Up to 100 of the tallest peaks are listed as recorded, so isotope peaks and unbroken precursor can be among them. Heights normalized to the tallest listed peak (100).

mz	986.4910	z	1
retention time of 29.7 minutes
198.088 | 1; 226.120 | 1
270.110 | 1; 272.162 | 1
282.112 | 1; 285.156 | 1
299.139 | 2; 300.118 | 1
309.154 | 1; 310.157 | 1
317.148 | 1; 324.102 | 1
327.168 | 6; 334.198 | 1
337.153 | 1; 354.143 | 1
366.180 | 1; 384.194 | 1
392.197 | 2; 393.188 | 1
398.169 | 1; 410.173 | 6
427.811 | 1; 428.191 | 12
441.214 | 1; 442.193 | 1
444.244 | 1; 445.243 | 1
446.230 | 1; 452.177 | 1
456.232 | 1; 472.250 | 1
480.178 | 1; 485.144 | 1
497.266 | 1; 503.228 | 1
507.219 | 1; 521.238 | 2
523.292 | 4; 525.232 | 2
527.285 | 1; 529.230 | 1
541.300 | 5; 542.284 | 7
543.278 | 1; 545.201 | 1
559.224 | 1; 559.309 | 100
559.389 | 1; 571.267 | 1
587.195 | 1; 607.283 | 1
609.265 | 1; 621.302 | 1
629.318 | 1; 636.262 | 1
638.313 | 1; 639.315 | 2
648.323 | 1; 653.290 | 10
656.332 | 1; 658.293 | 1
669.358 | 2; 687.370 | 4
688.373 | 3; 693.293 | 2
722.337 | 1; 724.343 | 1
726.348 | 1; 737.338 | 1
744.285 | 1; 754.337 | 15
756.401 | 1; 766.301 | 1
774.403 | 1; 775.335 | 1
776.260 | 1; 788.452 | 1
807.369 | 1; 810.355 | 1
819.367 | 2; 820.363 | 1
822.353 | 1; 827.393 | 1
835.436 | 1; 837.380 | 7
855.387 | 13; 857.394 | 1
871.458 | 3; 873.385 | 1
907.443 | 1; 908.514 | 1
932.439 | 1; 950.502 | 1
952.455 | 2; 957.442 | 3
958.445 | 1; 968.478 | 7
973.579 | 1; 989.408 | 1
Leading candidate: DPSQPQTTI (confidence 0.99)
PTMs: none
Molecular formula: C41H67N11O17
Monoisotopic mass: 985.4716 Da
Explained intensity: 71%
Measured neutral mass: 985.484 Da
What each peak is:
int QP: 226.120
b3+: 300.118
int PQT-H2O: 309.154
int PQT: 327.168
y3+: 334.198
b4-H2O+: 410.173
int SQPQ: 441.214
y4-H2O+: 444.244
b5-H2O+: 507.219
b5+: 525.232
y5-H2O+: 541.300
y5-NH3+: 542.284
y5-NH3+ isotope: 543.278
y5+: 559.309
b6-NH3+: 636.262
int PSQPQT: 639.315
b6+: 653.290
y6-H2O+: 669.358
y6+: 687.370
y6+ isotope: 688.373
a7+: 726.348
b7+: 754.337
y7+: 774.403
a8+: 827.393
b8-H2O+: 837.380
b8+: 855.387
y8+: 871.458
prec-H2O+: 968.478

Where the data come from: The sample was obtained from Homo sapiens. The study asks how interferon-alpha changes the HLA class I peptide repertoire presented by pancreatic beta cells, relevant to type 1 diabetes. This dataset holds the validation arm: HLA-I-bound peptides eluted from untreated primary human islet preparations from two non-diabetic donors, each injected twice. Experimental condition: material: pancreatic islets; clinical group: non-diabetic donor; treatment: none (untreated); extract: HLA class I-bound peptides (W6/32 immunoprecipitation). A protease was not used on the sample before the peptides were measured. Instrument for these spectra: timsTOF SCP.